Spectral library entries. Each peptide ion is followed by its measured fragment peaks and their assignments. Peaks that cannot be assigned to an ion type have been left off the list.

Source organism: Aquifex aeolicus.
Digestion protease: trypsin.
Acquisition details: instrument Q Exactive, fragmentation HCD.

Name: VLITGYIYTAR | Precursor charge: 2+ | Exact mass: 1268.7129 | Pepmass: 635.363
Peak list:
175.119(25)(y1+) 185.164(45)(a2+)
187.143(9)(internal-IT-CO) 193.097(17)(internal-GY-CO)
197.129(8)(internal-IT-H2O) 213.159(50)(b2+)
215.139(23)(internal-IT) 221.092(10)(internal-GY)
510.267(12)(y4+) 786.420(12)(y6+)
843.436(48)(y7+) 944.484(100)(y8+)
1057.564(56)(y9+)
$$$$
Probability correct: 90%
Alternative assignments: VLITGYLYTAR - 10%